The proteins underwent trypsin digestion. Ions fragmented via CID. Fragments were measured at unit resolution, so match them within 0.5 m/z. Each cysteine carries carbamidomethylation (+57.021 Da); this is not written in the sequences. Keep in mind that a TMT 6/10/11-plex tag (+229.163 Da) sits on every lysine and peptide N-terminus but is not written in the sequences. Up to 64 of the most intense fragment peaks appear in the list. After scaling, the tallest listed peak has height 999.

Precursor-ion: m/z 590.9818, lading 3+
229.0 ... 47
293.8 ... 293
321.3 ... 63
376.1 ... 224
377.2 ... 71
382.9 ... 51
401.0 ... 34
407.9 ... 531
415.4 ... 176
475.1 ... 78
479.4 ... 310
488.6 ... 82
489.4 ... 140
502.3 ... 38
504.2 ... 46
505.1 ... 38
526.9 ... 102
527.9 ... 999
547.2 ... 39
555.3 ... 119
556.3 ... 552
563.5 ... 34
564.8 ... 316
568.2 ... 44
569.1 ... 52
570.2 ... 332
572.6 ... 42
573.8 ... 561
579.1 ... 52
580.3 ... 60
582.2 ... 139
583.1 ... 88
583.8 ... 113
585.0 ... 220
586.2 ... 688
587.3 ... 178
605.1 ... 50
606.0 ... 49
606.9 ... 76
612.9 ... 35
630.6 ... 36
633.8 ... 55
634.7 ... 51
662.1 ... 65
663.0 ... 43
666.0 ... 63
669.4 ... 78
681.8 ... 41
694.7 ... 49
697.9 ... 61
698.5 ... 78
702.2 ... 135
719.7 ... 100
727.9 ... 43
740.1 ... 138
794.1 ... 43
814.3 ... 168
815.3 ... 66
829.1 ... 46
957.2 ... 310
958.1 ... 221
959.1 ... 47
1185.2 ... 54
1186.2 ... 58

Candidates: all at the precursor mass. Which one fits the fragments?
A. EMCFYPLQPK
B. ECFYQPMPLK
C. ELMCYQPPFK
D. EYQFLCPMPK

B, namely ECFYQPMPLK. Totals of matched b and y ions: 1 for A, 10 for B, 3 for C and 1 for D.

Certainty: 98%
Interpreted peaks: 293.8 [y(3)²⁺], 376.1 [y(1)], 377.2 [y(1) M+1], 407.9 [y(5)²⁺], 415.4 [b(4)²⁺], 479.4 [b(5)²⁺], 489.4 [y(2)], 527.9 [b(6)²⁺], 568.2 [y(3)-H2O], 585.0 [precursor-H2O³⁺], 586.2 [y(3)], 587.3 [y(3) M+1], 666.0 [b(3)], 814.3 [y(5)], 815.3 [y(5) M+1], 829.1 [b(4)], 957.2 [b(5)], 958.1 [b(5) M+1], 1185.2 [b(7)]